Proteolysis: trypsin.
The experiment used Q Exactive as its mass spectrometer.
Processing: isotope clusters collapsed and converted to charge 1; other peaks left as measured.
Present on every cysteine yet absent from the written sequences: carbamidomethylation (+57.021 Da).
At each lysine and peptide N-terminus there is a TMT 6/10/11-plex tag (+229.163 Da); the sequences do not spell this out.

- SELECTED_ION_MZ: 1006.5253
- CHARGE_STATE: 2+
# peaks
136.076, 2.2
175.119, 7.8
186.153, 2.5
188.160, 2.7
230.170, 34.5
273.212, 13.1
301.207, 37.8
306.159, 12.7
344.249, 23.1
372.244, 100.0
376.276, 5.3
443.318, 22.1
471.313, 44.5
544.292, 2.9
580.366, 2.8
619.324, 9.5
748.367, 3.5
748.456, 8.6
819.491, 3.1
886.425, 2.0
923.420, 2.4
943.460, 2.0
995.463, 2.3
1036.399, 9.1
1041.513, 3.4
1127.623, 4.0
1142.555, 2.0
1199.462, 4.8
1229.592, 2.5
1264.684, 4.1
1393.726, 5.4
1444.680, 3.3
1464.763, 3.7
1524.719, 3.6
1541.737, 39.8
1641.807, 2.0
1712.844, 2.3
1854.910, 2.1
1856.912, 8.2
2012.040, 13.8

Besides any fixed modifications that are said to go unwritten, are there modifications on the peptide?
No modification to report.

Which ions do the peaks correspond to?
y_1 (175.119), y_2 (306.159), y_5 (619.324), y_6 (748.367), y_9 (1041.513), y_10 (1142.555), y_11 (1229.592), y_14 (1444.680), y_15 (1541.737), b_1 (301.207), b_2 (372.244), b_3 (471.313), b_11 (1127.623), b_12 (1264.684), b_13 (1393.726), b_14 (1464.763), y_15-NH3 (1524.719), a_1 (273.212), a_2 (344.249), a_3 (443.318), precursor (2012.040), intact tag (230.170)

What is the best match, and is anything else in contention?
AAVPSGASTGVHEALEMR
Confidence: confident, 99%
Also possible: none in contention

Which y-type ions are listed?
y1, y2, y5, y6, y9, y10, y11, y14 and y15.